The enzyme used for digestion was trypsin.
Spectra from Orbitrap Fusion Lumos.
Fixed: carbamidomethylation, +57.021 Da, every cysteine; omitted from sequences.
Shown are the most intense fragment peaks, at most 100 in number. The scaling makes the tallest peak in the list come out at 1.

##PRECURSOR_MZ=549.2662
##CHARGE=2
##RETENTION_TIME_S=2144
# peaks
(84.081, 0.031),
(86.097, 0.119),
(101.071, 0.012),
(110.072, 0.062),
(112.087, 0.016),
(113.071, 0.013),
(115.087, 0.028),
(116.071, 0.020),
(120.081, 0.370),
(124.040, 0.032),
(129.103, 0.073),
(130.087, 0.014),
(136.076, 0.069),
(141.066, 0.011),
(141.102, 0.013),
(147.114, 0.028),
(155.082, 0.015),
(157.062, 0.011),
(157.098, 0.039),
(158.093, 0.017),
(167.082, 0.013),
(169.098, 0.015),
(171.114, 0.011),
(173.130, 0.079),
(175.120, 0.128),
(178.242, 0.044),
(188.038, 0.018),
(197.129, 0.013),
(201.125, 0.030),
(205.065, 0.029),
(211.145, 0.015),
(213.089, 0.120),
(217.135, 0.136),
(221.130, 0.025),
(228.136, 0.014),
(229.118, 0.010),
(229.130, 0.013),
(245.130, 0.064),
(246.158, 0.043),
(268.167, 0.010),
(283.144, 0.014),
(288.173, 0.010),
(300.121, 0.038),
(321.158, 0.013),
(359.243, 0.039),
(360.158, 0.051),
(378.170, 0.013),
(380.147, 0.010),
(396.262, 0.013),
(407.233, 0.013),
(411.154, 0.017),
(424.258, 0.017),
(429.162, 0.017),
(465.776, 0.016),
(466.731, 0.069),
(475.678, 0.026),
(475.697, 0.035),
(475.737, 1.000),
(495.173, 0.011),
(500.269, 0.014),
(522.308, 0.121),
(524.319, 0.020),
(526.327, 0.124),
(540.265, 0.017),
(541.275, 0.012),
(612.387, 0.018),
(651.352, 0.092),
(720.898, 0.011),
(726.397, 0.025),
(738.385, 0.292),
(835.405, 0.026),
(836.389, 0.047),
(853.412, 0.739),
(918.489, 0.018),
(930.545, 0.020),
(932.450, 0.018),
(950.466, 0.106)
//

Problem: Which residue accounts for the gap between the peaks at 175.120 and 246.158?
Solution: The spacing of 71.038 matches alanine (A), whose residue mass is 71.037.

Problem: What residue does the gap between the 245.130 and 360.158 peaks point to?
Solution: Observed difference: 115.028. Matching residue: asparagine (N) with deamidation. Residue mass: 115.027.

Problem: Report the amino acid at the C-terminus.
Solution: Arginine (R)

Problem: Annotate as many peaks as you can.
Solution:
175.120	y1
246.158	y2
359.243	y3
522.308	y4
651.352	y5
738.385	y6
853.412	y7
950.466	y8
475.737	y8²⁺
245.130	b2
360.158	b3
158.093	y1-NH3
229.130	y2-NH3
835.405	y7-H2O
836.389	y7-NH3
932.450	y8-H2O
466.731	y8-H2O²⁺
217.135	a2
540.265	parent-H2O²⁺
213.089	internal PN(+0.98)
300.121	internal PN(+0.98)S
380.147	internal SEY
429.162	internal PN(+0.98)SE
495.173	internal N(+0.98)SEY
86.097	imm(L/I)
112.087	imm(R-NH3)
120.081	imm(F)
136.076	imm(Y)

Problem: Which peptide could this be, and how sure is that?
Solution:
- FPN(+0.98)SEYIAR - 0.99

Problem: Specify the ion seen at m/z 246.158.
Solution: Peak at m/z 246.158, assigned y2: the last 2 residues (AR), charge 1+.

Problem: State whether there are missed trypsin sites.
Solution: It has none.

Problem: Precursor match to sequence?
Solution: m/z (calc) = 549.2667; error = -1.0 ppm.

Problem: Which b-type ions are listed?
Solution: b2 and b3.